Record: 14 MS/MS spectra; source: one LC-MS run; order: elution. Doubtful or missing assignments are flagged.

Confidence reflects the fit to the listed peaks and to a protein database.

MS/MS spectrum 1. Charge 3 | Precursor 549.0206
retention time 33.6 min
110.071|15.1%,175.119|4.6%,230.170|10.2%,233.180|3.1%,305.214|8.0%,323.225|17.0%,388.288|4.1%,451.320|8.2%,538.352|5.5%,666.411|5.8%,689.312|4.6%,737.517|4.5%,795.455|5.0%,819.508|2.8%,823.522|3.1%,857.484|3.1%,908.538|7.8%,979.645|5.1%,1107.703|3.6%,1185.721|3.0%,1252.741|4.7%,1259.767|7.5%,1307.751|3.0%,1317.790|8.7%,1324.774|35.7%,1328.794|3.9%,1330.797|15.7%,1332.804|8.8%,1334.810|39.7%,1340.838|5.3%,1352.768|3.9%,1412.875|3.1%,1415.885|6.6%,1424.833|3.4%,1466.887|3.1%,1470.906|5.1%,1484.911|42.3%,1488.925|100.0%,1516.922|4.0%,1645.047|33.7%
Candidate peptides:
1. [+304.2071]-K[+304.2071]LEASGK[+304.2071] | 0.80
2. [+304.2071]-K[+304.2071]LEAGSK[+304.2071] | 0.10
Fragment matches, assuming the first:
110.071|15.1% none,175.119|4.6% none,230.170|10.2% none,233.180|3.1% none,305.214|8.0% whole tag,323.225|17.0% none,388.288|4.1% none,451.320|8.2% y1,538.352|5.5% none,666.411|5.8% y4,689.312|4.6% none,737.517|4.5% b1,795.455|5.0% y5,819.508|2.8% none,823.522|3.1% none,857.484|3.1% none,908.538|7.8% y6,979.645|5.1% b3,1107.703|3.6% none,1185.721|3.0% none,1252.741|4.7% none,1259.767|7.5% none,1307.751|3.0% none,1317.790|8.7% none,1324.774|35.7% none,1328.794|3.9% none,1330.797|15.7% none,1332.804|8.8% none,1334.810|39.7% none,1340.838|5.3% none,1352.768|3.9% none,1412.875|3.1% none,1415.885|6.6% none,1424.833|3.4% none,1466.887|3.1% none,1470.906|5.1% none,1484.911|42.3% none,1488.925|100.0% none,1516.922|4.0% none,1645.047|33.7% precursor

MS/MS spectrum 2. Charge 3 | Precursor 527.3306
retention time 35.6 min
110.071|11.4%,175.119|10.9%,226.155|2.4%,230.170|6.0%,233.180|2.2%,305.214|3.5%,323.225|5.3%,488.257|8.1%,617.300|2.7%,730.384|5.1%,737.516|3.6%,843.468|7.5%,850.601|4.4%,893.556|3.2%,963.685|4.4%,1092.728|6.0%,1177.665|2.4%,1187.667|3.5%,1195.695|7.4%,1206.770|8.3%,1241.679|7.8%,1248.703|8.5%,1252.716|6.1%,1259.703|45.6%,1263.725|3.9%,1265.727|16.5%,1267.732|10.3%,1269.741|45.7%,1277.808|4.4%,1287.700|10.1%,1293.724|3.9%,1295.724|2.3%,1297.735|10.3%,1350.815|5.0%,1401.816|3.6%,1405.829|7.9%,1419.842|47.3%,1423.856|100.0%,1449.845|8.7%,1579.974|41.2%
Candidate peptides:
1. [+304.2071]-K[+304.2071]ILENAQR | 0.90
Elemental formula: C57[13C]14H124N16[15N]4O19; Backbone bonds with an ion: 7 of 7; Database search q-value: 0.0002
Fragment matches:
110.071|11.4% none,175.119|10.9% y1,226.155|2.4% none,230.170|6.0% none,233.180|2.2% none,305.214|3.5% whole tag,323.225|5.3% none,488.257|8.1% y4,617.300|2.7% y5,730.384|5.1% y6,737.516|3.6% b1,843.468|7.5% y7,850.601|4.4% b2,893.556|3.2% none,963.685|4.4% b3,1092.728|6.0% b4,1177.665|2.4% none,1187.667|3.5% none,1195.695|7.4% none,1206.770|8.3% b5,1241.679|7.8% none,1248.703|8.5% none,1252.716|6.1% none,1259.703|45.6% none,1263.725|3.9% none,1265.727|16.5% none,1267.732|10.3% none,1269.741|45.7% none,1277.808|4.4% b6,1287.700|10.1% none,1293.724|3.9% none,1295.724|2.3% none,1297.735|10.3% none,1350.815|5.0% none,1401.816|3.6% none,1405.829|7.9% none,1419.842|47.3% none,1423.856|100.0% none,1449.845|8.7% none,1579.974|41.2% precursor

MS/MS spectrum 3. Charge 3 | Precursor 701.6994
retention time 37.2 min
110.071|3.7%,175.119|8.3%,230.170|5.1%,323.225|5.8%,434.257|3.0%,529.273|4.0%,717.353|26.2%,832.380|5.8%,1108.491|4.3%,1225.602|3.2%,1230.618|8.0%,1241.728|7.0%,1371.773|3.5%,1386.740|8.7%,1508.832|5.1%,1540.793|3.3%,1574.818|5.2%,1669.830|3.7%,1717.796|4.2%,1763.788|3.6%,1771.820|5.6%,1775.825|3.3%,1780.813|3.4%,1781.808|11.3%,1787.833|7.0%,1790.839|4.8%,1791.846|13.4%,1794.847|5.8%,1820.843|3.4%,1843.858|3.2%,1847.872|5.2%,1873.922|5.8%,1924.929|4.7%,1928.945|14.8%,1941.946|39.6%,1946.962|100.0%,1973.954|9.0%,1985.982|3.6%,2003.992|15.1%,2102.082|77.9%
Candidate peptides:
1. [+304.2071]-EEK[+304.2071]FEDTSPAGER | 0.99
Elemental formula: C78[13C]14H145N19[15N]4O32; Backbone bonds with an ion: 7 of 12; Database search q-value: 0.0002; Protein's organism: Rattus norvegicus
Fragment matches:
110.071|3.7% none,175.119|8.3% y1,230.170|5.1% none,323.225|5.8% none,434.257|3.0% b1,529.273|4.0% y5,717.353|26.2% y7,832.380|5.8% y8,1108.491|4.3% y10,1225.602|3.2% none,1230.618|8.0% none,1241.728|7.0% none,1371.773|3.5% none,1386.740|8.7% b6,1508.832|5.1% none,1540.793|3.3% y11,1574.818|5.2% b8,1669.830|3.7% y12,1717.796|4.2% none,1763.788|3.6% none,1771.820|5.6% none,1775.825|3.3% none,1780.813|3.4% none,1781.808|11.3% none,1787.833|7.0% none,1790.839|4.8% none,1791.846|13.4% none,1794.847|5.8% none,1820.843|3.4% none,1843.858|3.2% none,1847.872|5.2% none,1873.922|5.8% none,1924.929|4.7% none,1928.945|14.8% none,1941.946|39.6% none,1946.962|100.0% none,1973.954|9.0% none,1985.982|3.6% none,2003.992|15.1% none,2102.082|77.9% none

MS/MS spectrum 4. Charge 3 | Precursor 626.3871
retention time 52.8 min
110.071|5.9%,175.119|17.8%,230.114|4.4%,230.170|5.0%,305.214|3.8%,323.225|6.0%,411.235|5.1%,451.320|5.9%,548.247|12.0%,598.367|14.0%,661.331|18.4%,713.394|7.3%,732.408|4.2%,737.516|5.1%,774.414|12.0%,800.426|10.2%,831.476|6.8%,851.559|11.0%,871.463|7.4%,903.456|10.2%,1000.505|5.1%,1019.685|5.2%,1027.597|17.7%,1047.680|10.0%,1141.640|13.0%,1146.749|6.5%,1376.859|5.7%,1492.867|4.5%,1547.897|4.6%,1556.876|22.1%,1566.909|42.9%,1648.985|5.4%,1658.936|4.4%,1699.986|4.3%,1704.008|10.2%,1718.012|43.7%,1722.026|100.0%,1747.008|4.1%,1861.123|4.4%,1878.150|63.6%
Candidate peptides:
1. [+304.2071]-K[+304.2071]NPVVTQLVDR | 0.90
Elemental formula: C71[13C]14H147N19[15N]4O23; Backbone bonds with an ion: 5 of 10; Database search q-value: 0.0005; Protein's organism: Rattus norvegicus
Fragment matches:
110.071|5.9% none,175.119|17.8% y1,230.114|4.4% none,230.170|5.0% none,305.214|3.8% whole tag,323.225|6.0% none,411.235|5.1% none,451.320|5.9% none,548.247|12.0% none,598.367|14.0% none,661.331|18.4% none,713.394|7.3% y6-H2O,732.408|4.2% none,737.516|5.1% b1,774.414|12.0% none,800.426|10.2% none,831.476|6.8% none,851.559|11.0% b2,871.463|7.4% none,903.456|10.2% none,1000.505|5.1% none,1019.685|5.2% a4,1027.597|17.7% none,1047.680|10.0% b4,1141.640|13.0% none,1146.749|6.5% b5,1376.859|5.7% none,1492.867|4.5% none,1547.897|4.6% none,1556.876|22.1% none,1566.909|42.9% none,1648.985|5.4% none,1658.936|4.4% none,1699.986|4.3% none,1704.008|10.2% none,1718.012|43.7% none,1722.026|100.0% none,1747.008|4.1% none,1861.123|4.4% none,1878.150|63.6% none

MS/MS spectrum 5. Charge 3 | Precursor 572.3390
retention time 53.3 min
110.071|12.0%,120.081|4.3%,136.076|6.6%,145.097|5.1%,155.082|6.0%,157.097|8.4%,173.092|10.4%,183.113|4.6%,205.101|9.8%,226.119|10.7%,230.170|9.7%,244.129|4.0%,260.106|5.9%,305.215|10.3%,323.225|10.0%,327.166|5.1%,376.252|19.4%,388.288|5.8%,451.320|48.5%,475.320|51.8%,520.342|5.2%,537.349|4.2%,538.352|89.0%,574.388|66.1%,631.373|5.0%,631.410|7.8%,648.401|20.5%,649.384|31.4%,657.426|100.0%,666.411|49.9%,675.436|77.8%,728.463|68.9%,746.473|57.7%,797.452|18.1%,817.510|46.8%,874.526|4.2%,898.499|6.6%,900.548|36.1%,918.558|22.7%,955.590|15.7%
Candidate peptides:
1. [+304.2071]-AVVTAATMQSK[+304.2071] | 0.99
Elemental formula: C62[13C]14H133N15[15N]4O22S; Backbone bonds with an ion: 10 of 10; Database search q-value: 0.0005; Protein's organism: Rattus norvegicus
Fragment matches:
110.071|12.0% none,120.081|4.3% none,136.076|6.6% none,145.097|5.1% int(TA-CO),155.082|6.0% int(TA-H2O),157.097|8.4% none,173.092|10.4% int(TA),183.113|4.6% none,205.101|9.8% none,226.119|10.7% int(TAA-H2O),230.170|9.7% none,244.129|4.0% int(TAA),260.106|5.9% int(MQ),305.215|10.3% whole tag,323.225|10.0% none,327.166|5.1% none,376.252|19.4% b1,388.288|5.8% none,451.320|48.5% y1,475.320|51.8% b2,520.342|5.2% y2-H2O,537.349|4.2% none,538.352|89.0% y2,574.388|66.1% b3,631.373|5.0% none,631.410|7.8% none,648.401|20.5% y3-H2O,649.384|31.4% y3-NH3,657.426|100.0% b4-H2O,666.411|49.9% y3,675.436|77.8% b4,728.463|68.9% b5-H2O,746.473|57.7% b5,797.452|18.1% y4,817.510|46.8% b6,874.526|4.2% none,898.499|6.6% y5,900.548|36.1% b7-H2O,918.558|22.7% b7,955.590|15.7% none

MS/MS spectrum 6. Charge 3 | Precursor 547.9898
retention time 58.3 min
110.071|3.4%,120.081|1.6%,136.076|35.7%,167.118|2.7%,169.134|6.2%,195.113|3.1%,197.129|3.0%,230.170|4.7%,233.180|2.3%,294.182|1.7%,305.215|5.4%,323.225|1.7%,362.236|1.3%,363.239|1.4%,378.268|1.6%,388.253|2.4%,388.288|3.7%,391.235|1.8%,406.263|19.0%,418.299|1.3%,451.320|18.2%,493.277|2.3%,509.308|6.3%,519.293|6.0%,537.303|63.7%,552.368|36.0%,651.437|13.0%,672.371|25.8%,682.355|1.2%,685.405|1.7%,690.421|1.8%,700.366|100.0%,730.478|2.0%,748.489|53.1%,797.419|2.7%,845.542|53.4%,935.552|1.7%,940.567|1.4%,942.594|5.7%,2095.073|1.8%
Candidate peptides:
1. [+304.2071]-TMYPPPVTK[+304.2071] | 0.99
Elemental formula: C64[13C]14H126N12[15N]4O19S; Backbone bonds with an ion: 8 of 8; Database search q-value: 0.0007
Fragment matches:
110.071|3.4% none,120.081|1.6% none,136.076|35.7% imm(Y),167.118|2.7% int(PP-CO),169.134|6.2% int(PV-CO),195.113|3.1% int(PP),197.129|3.0% int(PV),230.170|4.7% none,233.180|2.3% none,294.182|1.7% int(PPV),305.215|5.4% whole tag,323.225|1.7% none,362.236|1.3% none,363.239|1.4% none,378.268|1.6% a1,388.253|2.4% none,388.288|3.7% none,391.235|1.8% int(PPPV),406.263|19.0% b1,418.299|1.3% none,451.320|18.2% y1,493.277|2.3% none,509.308|6.3% a2,519.293|6.0% b2-H2O,537.303|63.7% b2,552.368|36.0% y2,651.437|13.0% y3,672.371|25.8% a3,682.355|1.2% b3-H2O,685.405|1.7% none,690.421|1.8% none,700.366|100.0% b3,730.478|2.0% y4-H2O,748.489|53.1% y4,797.419|2.7% b4,845.542|53.4% y5,935.552|1.7% none,940.567|1.4% none,942.594|5.7% y6,2095.073|1.8% none

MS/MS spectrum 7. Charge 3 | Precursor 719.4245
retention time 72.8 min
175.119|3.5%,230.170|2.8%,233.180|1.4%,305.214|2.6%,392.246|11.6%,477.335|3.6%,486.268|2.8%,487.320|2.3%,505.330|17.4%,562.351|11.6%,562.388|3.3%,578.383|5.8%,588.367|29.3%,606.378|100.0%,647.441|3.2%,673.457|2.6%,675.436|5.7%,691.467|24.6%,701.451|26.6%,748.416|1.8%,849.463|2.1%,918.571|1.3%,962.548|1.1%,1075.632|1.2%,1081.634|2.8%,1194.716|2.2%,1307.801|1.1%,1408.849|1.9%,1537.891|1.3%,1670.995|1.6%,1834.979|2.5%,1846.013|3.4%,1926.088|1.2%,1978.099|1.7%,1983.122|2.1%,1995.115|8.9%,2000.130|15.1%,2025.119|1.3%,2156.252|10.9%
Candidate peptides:
1. [+304.2071]-NSLETLLYK[+304.2071]PVDR | 0.90
Elemental formula: C85[13C]14H164N20[15N]4O28; Backbone bonds with an ion: 8 of 12; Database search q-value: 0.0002; Protein's organism: Rattus norvegicus
Fragment matches:
175.119|3.5% y1,230.170|2.8% none,233.180|1.4% none,305.214|2.6% whole tag,392.246|11.6% none,477.335|3.6% none,486.268|2.8% y4,487.320|2.3% none,505.330|17.4% none,562.351|11.6% none,562.388|3.3% none,578.383|5.8% none,588.367|29.3% none,606.378|100.0% none,647.441|3.2% none,673.457|2.6% none,675.436|5.7% none,691.467|24.6% none,701.451|26.6% none,748.416|1.8% b4,849.463|2.1% b5,918.571|1.3% y5,962.548|1.1% b6,1075.632|1.2% b7,1081.634|2.8% y6,1194.716|2.2% y7,1307.801|1.1% y8,1408.849|1.9% y9,1537.891|1.3% y10,1670.995|1.6% b9,1834.979|2.5% none,1846.013|3.4% none,1926.088|1.2% none,1978.099|1.7% none,1983.122|2.1% none,1995.115|8.9% none,2000.130|15.1% none,2025.119|1.3% none,2156.252|10.9% precursor

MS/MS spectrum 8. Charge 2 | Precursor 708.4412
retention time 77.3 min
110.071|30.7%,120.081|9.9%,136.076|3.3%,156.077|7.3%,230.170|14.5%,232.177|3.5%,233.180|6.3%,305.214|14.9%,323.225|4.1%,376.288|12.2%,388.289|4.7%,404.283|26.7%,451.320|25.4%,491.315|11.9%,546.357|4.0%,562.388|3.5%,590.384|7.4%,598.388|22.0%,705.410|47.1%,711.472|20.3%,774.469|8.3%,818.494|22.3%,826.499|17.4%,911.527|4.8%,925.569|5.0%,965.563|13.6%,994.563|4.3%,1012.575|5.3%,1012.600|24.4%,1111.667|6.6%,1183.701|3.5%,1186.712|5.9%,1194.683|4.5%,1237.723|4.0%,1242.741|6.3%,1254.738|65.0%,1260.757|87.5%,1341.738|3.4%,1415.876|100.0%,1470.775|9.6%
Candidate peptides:
1. [+304.2071]-VSVDIFK[+304.2071] | 0.99
Elemental formula: C54[13C]14H112N10[15N]4O17; Backbone bonds with an ion: 6 of 6; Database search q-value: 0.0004; Protein's organism: Rattus norvegicus
Fragment matches:
110.071|30.7% none,120.081|9.9% imm(F),136.076|3.3% none,156.077|7.3% none,230.170|14.5% none,232.177|3.5% none,233.180|6.3% none,305.214|14.9% whole tag,323.225|4.1% none,376.288|12.2% a1,388.289|4.7% none,404.283|26.7% b1,451.320|25.4% y1,491.315|11.9% b2,546.357|4.0% none,562.388|3.5% a3,590.384|7.4% b3,598.388|22.0% y2,705.410|47.1% b4,711.472|20.3% y3,774.469|8.3% none,818.494|22.3% b5,826.499|17.4% y4,911.527|4.8% none,925.569|5.0% y5,965.563|13.6% b6,994.563|4.3% none,1012.575|5.3% none,1012.600|24.4% y6,1111.667|6.6% none,1183.701|3.5% none,1186.712|5.9% none,1194.683|4.5% none,1237.723|4.0% none,1242.741|6.3% none,1254.738|65.0% none,1260.757|87.5% none,1341.738|3.4% none,1415.876|100.0% precursor,1470.775|9.6% none

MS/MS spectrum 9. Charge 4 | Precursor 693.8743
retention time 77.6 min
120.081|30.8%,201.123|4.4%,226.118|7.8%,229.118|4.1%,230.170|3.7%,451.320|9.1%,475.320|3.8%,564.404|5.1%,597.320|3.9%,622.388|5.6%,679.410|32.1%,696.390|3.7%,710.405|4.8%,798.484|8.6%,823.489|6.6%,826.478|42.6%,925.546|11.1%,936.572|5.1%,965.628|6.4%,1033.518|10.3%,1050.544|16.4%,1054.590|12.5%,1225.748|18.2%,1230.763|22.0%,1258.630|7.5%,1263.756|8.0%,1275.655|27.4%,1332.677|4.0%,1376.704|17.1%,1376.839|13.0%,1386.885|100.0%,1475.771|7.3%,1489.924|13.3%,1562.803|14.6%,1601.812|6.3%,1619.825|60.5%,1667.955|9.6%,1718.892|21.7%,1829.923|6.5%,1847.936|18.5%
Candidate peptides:
1. [+304.2071]-LGFGFVEVGSVTPQPQEGNPRPR | 0.99
Elemental formula: C118[13C]7H195N33[15N]2O36; Backbone bonds with an ion: 13 of 22; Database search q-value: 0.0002
Fragment matches:
120.081|30.8% imm(F),201.123|4.4% int(VT),226.118|7.8% int(PQ),229.118|4.1% int(VE),230.170|3.7% none,451.320|9.1% none,475.320|3.8% b2,564.404|5.1% none,597.320|3.9% none,622.388|5.6% b3,679.410|32.1% b4,696.390|3.7% y6,710.405|4.8% none,798.484|8.6% a5,823.489|6.6% none,826.478|42.6% b5,925.546|11.1% b6,936.572|5.1% none,965.628|6.4% none,1033.518|10.3% y9-NH3,1050.544|16.4% y9,1054.590|12.5% b7,1225.748|18.2% none,1230.763|22.0% none,1258.630|7.5% y11-NH3,1263.756|8.0% none,1275.655|27.4% y11,1332.677|4.0% none,1376.704|17.1% y12,1376.839|13.0% none,1386.885|100.0% none,1475.771|7.3% y13,1489.924|13.3% none,1562.803|14.6% y14,1601.812|6.3% y15-H2O,1619.825|60.5% y15,1667.955|9.6% none,1718.892|21.7% y16,1829.923|6.5% y17-H2O,1847.936|18.5% y17

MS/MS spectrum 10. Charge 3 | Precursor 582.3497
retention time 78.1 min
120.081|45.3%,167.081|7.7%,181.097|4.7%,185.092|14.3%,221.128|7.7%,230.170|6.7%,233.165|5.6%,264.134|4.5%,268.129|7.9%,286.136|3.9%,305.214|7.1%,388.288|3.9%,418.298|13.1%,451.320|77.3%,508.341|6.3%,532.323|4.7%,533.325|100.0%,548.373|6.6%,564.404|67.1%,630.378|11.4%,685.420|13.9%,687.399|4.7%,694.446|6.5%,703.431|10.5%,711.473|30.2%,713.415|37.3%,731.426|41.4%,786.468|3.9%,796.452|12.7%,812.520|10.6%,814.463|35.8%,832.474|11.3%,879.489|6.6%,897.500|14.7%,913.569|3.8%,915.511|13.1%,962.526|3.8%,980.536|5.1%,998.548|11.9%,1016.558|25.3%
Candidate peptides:
1. [+304.2071]-LDPTTTTFLK[+304.2071] | 0.99
Elemental formula: C68[13C]14H135N13[15N]4O23; Backbone bonds with an ion: 9 of 9; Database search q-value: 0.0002; Protein's organism: Rattus norvegicus
Fragment matches:
120.081|45.3% imm(F),167.081|7.7% none,181.097|4.7% none,185.092|14.3% none,221.128|7.7% none,230.170|6.7% none,233.165|5.6% none,264.134|4.5% none,268.129|7.9% none,286.136|3.9% none,305.214|7.1% whole tag,388.288|3.9% none,418.298|13.1% b1,451.320|77.3% y1,508.341|6.3% none,532.323|4.7% none,533.325|100.0% b2,548.373|6.6% none,564.404|67.1% y2,630.378|11.4% b3,685.420|13.9% none,687.399|4.7% none,694.446|6.5% y3-NH3,703.431|10.5% a4,711.473|30.2% y3,713.415|37.3% b4-H2O,731.426|41.4% b4,786.468|3.9% none,796.452|12.7% none,812.520|10.6% y4,814.463|35.8% b5-H2O,832.474|11.3% b5,879.489|6.6% none,897.500|14.7% none,913.569|3.8% y5,915.511|13.1% b6-H2O,962.526|3.8% none,980.536|5.1% none,998.548|11.9% none,1016.558|25.3% b7-H2O

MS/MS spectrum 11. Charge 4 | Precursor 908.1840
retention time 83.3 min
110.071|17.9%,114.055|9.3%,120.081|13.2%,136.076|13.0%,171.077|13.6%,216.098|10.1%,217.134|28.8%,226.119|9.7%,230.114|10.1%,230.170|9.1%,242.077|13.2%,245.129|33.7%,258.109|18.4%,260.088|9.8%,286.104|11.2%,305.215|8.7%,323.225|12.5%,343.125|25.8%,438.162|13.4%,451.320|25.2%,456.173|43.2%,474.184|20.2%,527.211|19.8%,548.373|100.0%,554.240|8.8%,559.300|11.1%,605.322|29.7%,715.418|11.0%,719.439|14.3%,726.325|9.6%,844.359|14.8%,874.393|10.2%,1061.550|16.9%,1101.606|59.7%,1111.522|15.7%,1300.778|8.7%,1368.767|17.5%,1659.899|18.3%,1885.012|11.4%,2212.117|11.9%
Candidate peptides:
1. [+42.0106]-AGSDTAPFLSQADDPDDGPAPGHPGLPGPMGNPK[+304.2071] | 0.90
Elemental formula: C151[13C]7H238N40[15N]2O54S; Backbone bonds with an ion: 12 of 33; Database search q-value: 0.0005
Fragment matches:
110.071|17.9% imm(H),114.055|9.3% b1,120.081|13.2% imm(F),136.076|13.0% none,171.077|13.6% b2,216.098|10.1% int(SQ),217.134|28.8% int(PF-CO),226.119|9.7% int(GPA),230.114|10.1% a3,230.170|9.1% none,242.077|13.2% int(GSD-H2O),245.129|33.7% int(PF),258.109|18.4% b3,260.088|9.8% int(GSD),286.104|11.2% none,305.215|8.7% whole tag,323.225|12.5% none,343.125|25.8% none,438.162|13.4% none,451.320|25.2% y1,456.173|43.2% b5-H2O,474.184|20.2% b5,527.211|19.8% b6-H2O,548.373|100.0% y2,554.240|8.8% int(PGPMGN),559.300|11.1% int(PGHPGL),605.322|29.7% none,715.418|11.0% none,719.439|14.3% y4,726.325|9.6% none,844.359|14.8% none,874.393|10.2% none,1061.550|16.9% none,1101.606|59.7% y8,1111.522|15.7% none,1300.778|8.7% none,1368.767|17.5% y11,1659.899|18.3% y14,1885.012|11.4% y17,2212.117|11.9% y20

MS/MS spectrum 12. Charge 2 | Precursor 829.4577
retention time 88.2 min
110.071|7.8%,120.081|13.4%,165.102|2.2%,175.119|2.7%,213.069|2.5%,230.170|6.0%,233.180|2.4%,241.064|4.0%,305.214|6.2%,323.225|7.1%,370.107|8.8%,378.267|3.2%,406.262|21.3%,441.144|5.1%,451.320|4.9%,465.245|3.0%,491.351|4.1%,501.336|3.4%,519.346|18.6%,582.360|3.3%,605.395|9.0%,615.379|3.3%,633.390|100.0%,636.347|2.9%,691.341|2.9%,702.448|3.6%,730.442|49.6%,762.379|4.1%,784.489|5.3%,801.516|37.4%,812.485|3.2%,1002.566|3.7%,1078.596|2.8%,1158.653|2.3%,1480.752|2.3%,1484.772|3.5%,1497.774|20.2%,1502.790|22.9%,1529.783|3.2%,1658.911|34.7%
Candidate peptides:
1. [+304.2071]-SLTSSLENIFSR | 0.60
Fragment matches:
110.071|7.8% none,120.081|13.4% imm(F),165.102|2.2% none,175.119|2.7% y1,213.069|2.5% none,230.170|6.0% none,233.180|2.4% none,241.064|4.0% none,305.214|6.2% whole tag,323.225|7.1% none,370.107|8.8% none,378.267|3.2% none,406.262|21.3% none,441.144|5.1% none,451.320|4.9% none,465.245|3.0% none,491.351|4.1% none,501.336|3.4% none,519.346|18.6% none,582.360|3.3% none,605.395|9.0% none,615.379|3.3% none,633.390|100.0% none,636.347|2.9% y5,691.341|2.9% none,702.448|3.6% none,730.442|49.6% none,762.379|4.1% none,784.489|5.3% none,801.516|37.4% none,812.485|3.2% none,1002.566|3.7% none,1078.596|2.8% none,1158.653|2.3% none,1480.752|2.3% none,1484.772|3.5% none,1497.774|20.2% none,1502.790|22.9% none,1529.783|3.2% none,1658.911|34.7% none

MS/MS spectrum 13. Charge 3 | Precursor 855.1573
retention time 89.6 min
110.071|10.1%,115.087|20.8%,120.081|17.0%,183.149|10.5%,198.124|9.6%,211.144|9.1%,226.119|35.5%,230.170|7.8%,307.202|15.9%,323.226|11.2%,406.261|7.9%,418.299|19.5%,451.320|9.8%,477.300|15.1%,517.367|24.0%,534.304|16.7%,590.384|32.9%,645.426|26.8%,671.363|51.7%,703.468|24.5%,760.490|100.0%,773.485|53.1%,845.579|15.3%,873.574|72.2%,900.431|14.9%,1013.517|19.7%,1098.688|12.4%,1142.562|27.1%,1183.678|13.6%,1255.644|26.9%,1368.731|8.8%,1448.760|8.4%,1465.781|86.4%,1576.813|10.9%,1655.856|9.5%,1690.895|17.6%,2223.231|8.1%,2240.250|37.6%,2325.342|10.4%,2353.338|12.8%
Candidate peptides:
1. [+304.2071]-TAILGLPQPLLEINDHPVYR | 0.99
Elemental formula: C112[13C]7H192N28[15N]2O32; Backbone bonds with an ion: 14 of 19; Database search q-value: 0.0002
Fragment matches:
110.071|10.1% imm(H),115.087|20.8% none,120.081|17.0% none,183.149|10.5% int(LP-CO),198.124|9.6% int(PQ-CO),211.144|9.1% int(LP),226.119|35.5% int(PQ),230.170|7.8% none,307.202|15.9% none,323.226|11.2% none,406.261|7.9% b1,418.299|19.5% none,451.320|9.8% none,477.300|15.1% b2,517.367|24.0% none,534.304|16.7% y4,590.384|32.9% b3,645.426|26.8% none,671.363|51.7% y5,703.468|24.5% b4,760.490|100.0% b5,773.485|53.1% none,845.579|15.3% a6,873.574|72.2% b6,900.431|14.9% y7,1013.517|19.7% y8,1098.688|12.4% b8,1142.562|27.1% y9,1183.678|13.6% none,1255.644|26.9% y10,1368.731|8.8% y11,1448.760|8.4% y12-NH3,1465.781|86.4% y12,1576.813|10.9% y13-NH3,1655.856|9.5% none,1690.895|17.6% y14,2223.231|8.1% none,2240.250|37.6% none,2325.342|10.4% none,2353.338|12.8% none

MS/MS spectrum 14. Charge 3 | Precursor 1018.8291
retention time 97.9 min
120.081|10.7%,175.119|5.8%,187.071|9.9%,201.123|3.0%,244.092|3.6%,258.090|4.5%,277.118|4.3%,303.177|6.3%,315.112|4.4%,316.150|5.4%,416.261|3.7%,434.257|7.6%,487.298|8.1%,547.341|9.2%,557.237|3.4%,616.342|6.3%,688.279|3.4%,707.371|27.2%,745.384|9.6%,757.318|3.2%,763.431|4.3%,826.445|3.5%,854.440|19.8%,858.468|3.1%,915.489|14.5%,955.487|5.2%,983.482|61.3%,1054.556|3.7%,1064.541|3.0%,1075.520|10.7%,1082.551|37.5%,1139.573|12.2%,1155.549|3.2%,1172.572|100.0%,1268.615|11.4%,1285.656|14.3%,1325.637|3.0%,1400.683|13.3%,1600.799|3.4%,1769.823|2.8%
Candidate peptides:
1. [+304.2071]-ELC[+57.0215]FEVGEGESLDLPC[+57.0215]GLEEAIQR | 0.99
Elemental formula: C124[13C]7H209N31[15N]2O46S2; Backbone bonds with an ion: 22 of 23; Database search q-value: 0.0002; Protein's organism: Rattus norvegicus
Fragment matches:
120.081|10.7% imm(F),175.119|5.8% y1,187.071|9.9% int(GE),201.123|3.0% int(SL),244.092|3.6% int(GEG),258.090|4.5% int(PC[+57.0215]),277.118|4.3% int(FE),303.177|6.3% y2,315.112|4.4% int(PC[+57.0215]G),316.150|5.4% int(SLD),416.261|3.7% y3,434.257|7.6% b1,487.298|8.1% y4,547.341|9.2% b2,557.237|3.4% int(PC[+57.0215]GLE),616.342|6.3% y5,688.279|3.4% none,707.371|27.2% b3,745.384|9.6% y6,757.318|3.2% none,763.431|4.3% none,826.445|3.5% a4,854.440|19.8% b4,858.468|3.1% y7,915.489|14.5% y8,955.487|5.2% a5,983.482|61.3% b5,1054.556|3.7% a6,1064.541|3.0% b6-H2O,1075.520|10.7% y9,1082.551|37.5% b6,1139.573|12.2% b7,1155.549|3.2% y10-NH3,1172.572|100.0% y10,1268.615|11.4% b8,1285.656|14.3% y11,1325.637|3.0% b9,1400.683|13.3% y12,1600.799|3.4% y14,1769.823|2.8% b13

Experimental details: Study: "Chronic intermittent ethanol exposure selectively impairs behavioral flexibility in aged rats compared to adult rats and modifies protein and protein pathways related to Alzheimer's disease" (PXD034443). The sample derives from Rattus norvegicus. Conditions of this sample: material: hippocampus; time: young adult (8 weeks old at start); tmt mix: ethanol gavage and water gavage rats; fraction: 13. Digestion protease: trypsin. Measured on Q Exactive HF.